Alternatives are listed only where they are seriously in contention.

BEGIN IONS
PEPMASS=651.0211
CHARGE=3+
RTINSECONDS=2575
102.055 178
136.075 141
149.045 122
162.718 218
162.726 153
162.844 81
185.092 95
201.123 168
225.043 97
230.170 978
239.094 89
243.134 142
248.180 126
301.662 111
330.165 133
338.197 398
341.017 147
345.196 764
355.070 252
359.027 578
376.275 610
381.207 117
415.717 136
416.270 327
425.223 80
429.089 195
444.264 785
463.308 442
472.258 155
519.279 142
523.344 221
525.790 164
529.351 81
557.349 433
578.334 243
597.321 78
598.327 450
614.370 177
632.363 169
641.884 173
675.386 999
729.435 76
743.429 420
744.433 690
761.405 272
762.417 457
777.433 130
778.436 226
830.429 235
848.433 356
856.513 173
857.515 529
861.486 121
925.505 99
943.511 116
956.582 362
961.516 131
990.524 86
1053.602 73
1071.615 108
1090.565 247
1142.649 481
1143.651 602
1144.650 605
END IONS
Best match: (+229.16)-MASLESLEVSPDSK(+229.16) [0.99]
Modified residues: a TMT 6/10/11-plex tag on the N-terminus and a TMT 6/10/11-plex tag on K14
Molecular formula: C78[13C]8H145N17[15N]2O29S
Monoisotopic mass: 1950.0385 Da
Precursor error: +1.5 ppm
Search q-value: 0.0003
Protein match: Flagellar P-ring protein (flgI, A0ABX6NJ21)
Protein positions: 250-263
Species: Oceanidesulfovibrio marinus
Precursor neutral mass: 1950.041 Da
Specificity: one end was not made by the enzyme
Order taken from the database: M1-S3
Fragment annotation: 102.055 E immonium, 230.170 intact tag, 330.165 internal SLE, 338.197 y4++, 376.275 y1, 463.308 y2, 519.279 b3, 578.334 y3, 632.363 b4, 675.386 y4, 761.405 b5, 762.417 y5, 830.429 b6-H2O, 848.433 b6, 861.486 y6, 943.511 b7-H2O, 961.516 b7, 990.524 y7, 1090.565 b8

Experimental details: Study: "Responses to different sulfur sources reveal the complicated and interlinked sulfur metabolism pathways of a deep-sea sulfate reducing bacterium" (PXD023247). Taxon: Oceanidesulfovibrio marinus. Sample details: run type: fraction series; strain: CS1; material: cells. Protein cleavage by trypsin. Instrument used: Q Exactive Plus. Fragmentation used: HCD.